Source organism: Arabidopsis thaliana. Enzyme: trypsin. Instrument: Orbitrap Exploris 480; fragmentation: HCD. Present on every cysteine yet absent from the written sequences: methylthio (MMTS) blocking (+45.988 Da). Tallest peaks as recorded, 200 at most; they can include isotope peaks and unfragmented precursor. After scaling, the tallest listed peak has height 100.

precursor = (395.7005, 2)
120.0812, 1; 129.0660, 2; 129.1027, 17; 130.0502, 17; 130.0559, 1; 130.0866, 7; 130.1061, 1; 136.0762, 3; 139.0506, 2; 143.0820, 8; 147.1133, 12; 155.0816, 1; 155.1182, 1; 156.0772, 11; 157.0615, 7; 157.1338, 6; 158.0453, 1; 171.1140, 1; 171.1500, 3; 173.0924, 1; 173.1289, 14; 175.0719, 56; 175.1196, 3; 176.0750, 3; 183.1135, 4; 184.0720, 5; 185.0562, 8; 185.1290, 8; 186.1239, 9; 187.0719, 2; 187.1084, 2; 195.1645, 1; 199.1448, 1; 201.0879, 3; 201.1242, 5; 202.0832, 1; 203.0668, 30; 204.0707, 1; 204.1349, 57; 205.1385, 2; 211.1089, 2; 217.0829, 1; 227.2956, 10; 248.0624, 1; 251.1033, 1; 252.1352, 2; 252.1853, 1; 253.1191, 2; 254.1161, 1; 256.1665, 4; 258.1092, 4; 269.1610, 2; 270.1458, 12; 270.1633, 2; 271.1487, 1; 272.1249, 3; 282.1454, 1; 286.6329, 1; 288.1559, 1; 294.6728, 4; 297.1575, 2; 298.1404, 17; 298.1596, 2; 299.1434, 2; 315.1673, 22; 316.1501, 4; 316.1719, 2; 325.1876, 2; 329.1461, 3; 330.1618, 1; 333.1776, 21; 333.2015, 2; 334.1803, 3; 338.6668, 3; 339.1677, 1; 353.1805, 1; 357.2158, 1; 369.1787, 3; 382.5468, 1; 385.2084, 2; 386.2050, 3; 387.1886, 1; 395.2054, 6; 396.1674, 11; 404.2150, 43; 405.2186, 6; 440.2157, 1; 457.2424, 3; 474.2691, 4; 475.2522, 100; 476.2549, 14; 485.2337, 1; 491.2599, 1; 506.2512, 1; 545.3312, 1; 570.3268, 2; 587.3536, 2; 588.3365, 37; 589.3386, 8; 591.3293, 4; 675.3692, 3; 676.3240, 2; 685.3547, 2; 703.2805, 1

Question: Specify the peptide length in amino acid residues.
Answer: 8 residues.

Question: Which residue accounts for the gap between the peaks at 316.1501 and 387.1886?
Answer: The separation is 71.0385, consistent with alanine (A) at residue mass 71.0371.

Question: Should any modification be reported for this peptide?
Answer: Yes, specifically deamidation on Q6.

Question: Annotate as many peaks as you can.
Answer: 129.1027 y1-H2O, 130.0866 y1-NH3, 143.0820 internal-AA, 147.1133 y1, 157.1338 internal-LA-CO, 173.0924 internal-AQ[Deamidated]-CO, 173.1289 internal-SL-CO, 175.0719 a2, 176.0750 a2 13C, 183.1135 internal-SL-H2O, 185.0562 b2-H2O, 185.1290 internal-LA, 186.1239 y2-H2O, 187.0719 internal-Q[Deamidated]G, 187.1084 y2-NH3, 201.0879 internal-AQ[Deamidated], 201.1242 internal-SL, 203.0668 b2, 204.0707 b2 13C, 204.1349 y2, 205.1385 y2 13C, 256.1665 internal-LAA, 258.1092 internal-AQ[Deamidated]G, 272.1249 internal-AAQ[Deamidated], 288.1559 a3, 294.6728 y6++, 298.1404 b3-H2O, 299.1434 b3-H2O 13C, 315.1673 y3-H2O, 316.1501 b3, 316.1719 y3-H2O 13C, 329.1461 internal-AAQ[Deamidated]G, 333.1776 y3, 334.1803 y3 13C, 369.1787 b4-H2O, 385.2084 internal-LAAQ[Deamidated], 386.2050 y4-H2O, 387.1886 b4, 404.2150 y4, 405.2186 y4 13C, 440.2157 b5-H2O, 475.2522 y5, 476.2549 y5 13C, 588.3365 y6, 589.3386 y6 13C, 675.3692 y7

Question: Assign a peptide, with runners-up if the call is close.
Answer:
#1 DSLAAQ[Deamidated]GK (confidence 99%)

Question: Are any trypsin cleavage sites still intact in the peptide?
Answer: None were missed.

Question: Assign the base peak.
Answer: m/z 475.2522 is identified as y5, representing the last 5 residues (AAQGK), charge 1+.

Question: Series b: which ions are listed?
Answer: b2, b3 and b4.

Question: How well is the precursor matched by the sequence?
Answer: Taking 395.7007 as the calculated m/z, the error equals -0.5 ppm.